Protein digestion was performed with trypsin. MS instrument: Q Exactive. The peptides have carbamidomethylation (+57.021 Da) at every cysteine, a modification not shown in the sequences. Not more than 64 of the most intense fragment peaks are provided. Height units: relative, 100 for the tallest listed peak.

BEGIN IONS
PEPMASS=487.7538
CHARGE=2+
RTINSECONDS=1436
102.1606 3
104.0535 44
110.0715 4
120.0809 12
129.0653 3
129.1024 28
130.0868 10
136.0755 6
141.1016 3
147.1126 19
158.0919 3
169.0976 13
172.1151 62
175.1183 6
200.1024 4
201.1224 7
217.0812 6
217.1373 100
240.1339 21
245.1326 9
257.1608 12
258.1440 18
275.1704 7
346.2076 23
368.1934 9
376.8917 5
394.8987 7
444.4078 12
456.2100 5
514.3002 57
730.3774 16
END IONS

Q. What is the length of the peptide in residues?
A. Its length is 9 residues.

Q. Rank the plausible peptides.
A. MLSEPAAQK
Probability correct: 99%

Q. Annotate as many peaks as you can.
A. imm. M (104.0535) | y1-H2O (129.1024) | y1-NH3 (130.0868) | int PA-CO (141.1016) | y1 (147.1126) | int PA (169.0976) | int AQ (200.1024) | int LS (201.1224) | int SE (217.0812) | a2 (217.1373) | int PAA (240.1339) | b2 (245.1326) | y2-H2O (257.1608) | y2-NH3 (258.1440) | y2 (275.1704) | y3 (346.2076) | int PAAQ (368.1934) | y5 (514.3002) | y7 (730.3774)

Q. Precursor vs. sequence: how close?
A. From the calculated m/z, 487.7524, an error of +2.8 ppm follows.

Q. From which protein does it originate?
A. ATP-dependent RNA helicase RhlB (Modular protein) (FUT82_12175, A0A0B7GRH9, Treponema phagedenis), residues 63 to 71.

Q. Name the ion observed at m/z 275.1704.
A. The ion observed at m/z 275.1704 is y2. It represents the last 2 residues (QK), charge 1+.